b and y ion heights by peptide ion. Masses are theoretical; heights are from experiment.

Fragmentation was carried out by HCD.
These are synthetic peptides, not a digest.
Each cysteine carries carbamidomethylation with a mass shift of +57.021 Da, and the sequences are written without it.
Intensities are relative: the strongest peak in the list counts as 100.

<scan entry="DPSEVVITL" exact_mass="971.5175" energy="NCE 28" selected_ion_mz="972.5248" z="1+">
<msms>
  <pt Mz="213.087" I="2.0" ann="b2"/>
  <pt Mz="233.150" I="3.0" ann="y2"/>
  <pt Mz="300.119" I="4.0" ann="b3"/>
  <pt Mz="346.234" I="1.0" ann="y3"/>
  <pt Mz="429.162" I="31.0" ann="b4"/>
  <pt Mz="528.230" I="82.0" ann="b5"/>
  <pt Mz="627.298" I="100.0" ann="b6"/>
  <pt Mz="740.383" I="27.0" ann="b7"/>
  <pt Mz="841.430" I="9.0" ann="b8"/>
</msms>
</scan>

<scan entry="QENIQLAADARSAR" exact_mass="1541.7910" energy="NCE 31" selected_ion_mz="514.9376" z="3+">
<msms>
  <pt Mz="175.119" I="6.0" ann="y1"/>
  <pt Mz="258.108" I="6.0" ann="b2"/>
  <pt Mz="280.667" I="66.0" ann="y5 2+"/>
  <pt Mz="333.188" I="1.0" ann="y3"/>
  <pt Mz="338.180" I="3.0" ann="y6 2+"/>
  <pt Mz="372.151" I="3.0" ann="b3"/>
  <pt Mz="373.699" I="8.0" ann="y7 2+"/>
  <pt Mz="409.217" I="37.0" ann="y8 2+"/>
  <pt Mz="465.759" I="57.0" ann="y9 2+"/>
  <pt Mz="485.235" I="1.0" ann="b4"/>
  <pt Mz="529.789" I="100.0" ann="y10 2+"/>
  <pt Mz="560.326" I="6.0" ann="y5"/>
  <pt Mz="586.331" I="26.0" ann="y11 2+"/>
  <pt Mz="643.352" I="52.0" ann="y12 2+"/>
  <pt Mz="707.873" I="14.0" ann="y13 2+"/>
</msms>
</scan>

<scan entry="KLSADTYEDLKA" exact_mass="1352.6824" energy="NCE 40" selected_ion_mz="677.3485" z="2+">
<msms>
  <pt Mz="218.150" I="100.0" ann="y2"/>
  <pt Mz="242.186" I="56.3" ann="b2"/>
  <pt Mz="329.218" I="12.5" ann="b3"/>
  <pt Mz="331.234" I="25.0" ann="y3"/>
  <pt Mz="400.255" I="6.2" ann="b4"/>
  <pt Mz="446.261" I="12.5" ann="y4"/>
  <pt Mz="515.282" I="18.7" ann="b5"/>
  <pt Mz="616.330" I="12.5" ann="b6"/>
  <pt Mz="779.393" I="6.2" ann="b7"/>
  <pt Mz="1023.463" I="18.7" ann="b9"/>
</msms>
</scan>

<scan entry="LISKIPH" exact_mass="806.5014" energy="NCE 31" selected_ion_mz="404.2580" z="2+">
<msms>
  <pt Mz="156.077" I="23.0" ann="y1"/>
  <pt Mz="227.175" I="7.0" ann="b2"/>
  <pt Mz="253.130" I="100.0" ann="y2"/>
  <pt Mz="291.174" I="6.0" ann="y5 2+"/>
  <pt Mz="347.716" I="6.0" ann="y6 2+"/>
  <pt Mz="366.214" I="8.0" ann="y3"/>
  <pt Mz="442.302" I="4.0" ann="b4"/>
  <pt Mz="494.309" I="2.0" ann="y4"/>
  <pt Mz="555.386" I="2.0" ann="b5"/>
  <pt Mz="581.341" I="20.0" ann="y5"/>
  <pt Mz="694.425" I="3.0" ann="y6"/>
</msms>
</scan>

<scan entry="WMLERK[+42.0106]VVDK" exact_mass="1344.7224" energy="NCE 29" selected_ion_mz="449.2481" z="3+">
<msms>
  <pt Mz="147.113" I="18.0" ann="y1"/>
  <pt Mz="262.140" I="21.0" ann="y2"/>
  <pt Mz="318.127" I="3.0" ann="b2"/>
  <pt Mz="361.208" I="8.0" ann="y3"/>
  <pt Mz="393.745" I="3.0" ann="y6 2+"/>
  <pt Mz="458.267" I="10.0" ann="y7 2+"/>
  <pt Mz="460.277" I="2.0" ann="y4"/>
  <pt Mz="514.809" I="61.0" ann="y8 2+"/>
  <pt Mz="580.329" I="100.0" ann="y9 2+"/>
  <pt Mz="600.316" I="2.0" ann="b9 2+"/>
  <pt Mz="630.382" I="2.0" ann="y5"/>
  <pt Mz="716.355" I="3.0" ann="b5"/>
  <pt Mz="915.526" I="3.0" ann="y7"/>
</msms>
</scan>

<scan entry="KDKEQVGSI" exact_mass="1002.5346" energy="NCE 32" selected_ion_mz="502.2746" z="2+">
<msms>
  <pt Mz="132.102" I="100.0" ann="y1"/>
  <pt Mz="219.134" I="100.0" ann="y2"/>
  <pt Mz="244.129" I="43.2" ann="b2"/>
  <pt Mz="276.155" I="21.6" ann="y3"/>
  <pt Mz="364.701" I="19.6" ann="b6 2+"/>
  <pt Mz="372.224" I="11.8" ann="b3"/>
  <pt Mz="375.224" I="9.8" ann="y4"/>
  <pt Mz="393.211" I="5.9" ann="b7 2+"/>
  <pt Mz="436.727" I="33.4" ann="b8 2+"/>
  <pt Mz="503.282" I="9.8" ann="y5"/>
  <pt Mz="629.325" I="31.4" ann="b5"/>
  <pt Mz="632.325" I="9.8" ann="y6"/>
  <pt Mz="728.394" I="54.9" ann="b6"/>
  <pt Mz="760.420" I="37.3" ann="y7"/>
  <pt Mz="785.415" I="39.2" ann="b7"/>
  <pt Mz="872.447" I="37.3" ann="b8"/>
  <pt Mz="875.447" I="53.0" ann="y8"/>
</msms>
</scan>

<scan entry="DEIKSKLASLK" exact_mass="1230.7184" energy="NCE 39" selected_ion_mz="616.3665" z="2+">
<msms>
  <pt Mz="147.113" I="86.0" ann="y1"/>
  <pt Mz="245.077" I="100.0" ann="b2"/>
  <pt Mz="260.197" I="27.0" ann="y2"/>
  <pt Mz="347.229" I="25.0" ann="y3"/>
  <pt Mz="358.161" I="8.0" ann="b3"/>
  <pt Mz="418.266" I="19.0" ann="y4"/>
  <pt Mz="437.790" I="15.0" ann="y8 2+"/>
  <pt Mz="494.332" I="14.0" ann="y9 2+"/>
  <pt Mz="531.350" I="19.0" ann="y5"/>
  <pt Mz="573.288" I="7.0" ann="b5"/>
  <pt Mz="659.445" I="12.0" ann="y6"/>
  <pt Mz="701.383" I="4.0" ann="b6"/>
  <pt Mz="746.477" I="61.0" ann="y7"/>
  <pt Mz="814.467" I="5.0" ann="b7"/>
  <pt Mz="874.572" I="42.0" ann="y8"/>
  <pt Mz="885.504" I="7.0" ann="b8"/>
  <pt Mz="972.536" I="5.0" ann="b9"/>
  <pt Mz="987.656" I="10.0" ann="y9"/>
</msms>
</scan>

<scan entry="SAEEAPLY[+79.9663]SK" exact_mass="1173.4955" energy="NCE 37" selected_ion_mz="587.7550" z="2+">
<msms>
  <pt Mz="147.113" I="4.0" ann="y1"/>
  <pt Mz="159.076" I="35.0" ann="b2"/>
  <pt Mz="234.145" I="8.0" ann="y2"/>
  <pt Mz="288.119" I="17.0" ann="b3"/>
  <pt Mz="344.159" I="19.0" ann="y5 2+"/>
  <pt Mz="417.162" I="6.0" ann="b4"/>
  <pt Mz="477.174" I="46.0" ann="y3"/>
  <pt Mz="488.199" I="1.0" ann="b5"/>
  <pt Mz="590.259" I="20.0" ann="y4"/>
  <pt Mz="687.311" I="100.0" ann="y5"/>
  <pt Mz="758.348" I="27.0" ann="y6"/>
  <pt Mz="887.391" I="2.0" ann="y7"/>
  <pt Mz="1016.434" I="2.0" ann="y8"/>
</msms>
</scan>